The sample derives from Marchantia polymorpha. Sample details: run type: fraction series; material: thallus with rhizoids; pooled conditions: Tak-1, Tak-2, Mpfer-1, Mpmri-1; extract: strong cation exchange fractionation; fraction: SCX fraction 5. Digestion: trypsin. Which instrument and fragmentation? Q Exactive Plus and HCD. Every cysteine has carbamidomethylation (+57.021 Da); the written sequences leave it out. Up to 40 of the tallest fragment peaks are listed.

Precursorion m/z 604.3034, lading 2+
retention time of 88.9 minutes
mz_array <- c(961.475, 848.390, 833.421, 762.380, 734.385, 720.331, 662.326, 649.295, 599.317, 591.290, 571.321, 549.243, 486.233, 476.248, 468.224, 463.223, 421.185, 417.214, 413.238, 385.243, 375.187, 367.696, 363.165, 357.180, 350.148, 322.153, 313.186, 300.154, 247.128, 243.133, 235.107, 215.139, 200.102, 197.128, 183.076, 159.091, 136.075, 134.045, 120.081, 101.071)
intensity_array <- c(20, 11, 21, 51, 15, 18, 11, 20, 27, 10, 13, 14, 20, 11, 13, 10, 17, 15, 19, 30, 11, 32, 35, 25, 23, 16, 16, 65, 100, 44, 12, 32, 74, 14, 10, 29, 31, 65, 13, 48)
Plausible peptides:
  IEGIWYAQLD - 99%
Modified residues: none
Chemical formula: C57H82N12O17
Calculated mass: 1206.5921 Da
Mass error: +0.1 ppm
Backbone bonds with an ion: 8 of 9
Species: Marchantia polymorpha
Neutral mass: 1206.592 Da
Fragment matches:
Q immonium 101.071
y1 134.045
Y immonium 136.075
W immonium 159.091
internal AQ 200.102
a2 215.139
internal YA 235.107
b2 243.133
y2 247.128
b3 300.154
internal AQL 313.186
internal WY-CO 322.153
internal WY 350.148
y3-H2O 357.180
internal YAQ 363.165
y3 375.187
a4 385.243
b4 413.238
internal WYA 421.185
internal YAQL 476.248
internal EGIW 486.233
internal WYAQ 549.243
a5 571.321
b5 599.317
a6 734.385
b6 762.380
b7 833.421
b8 961.475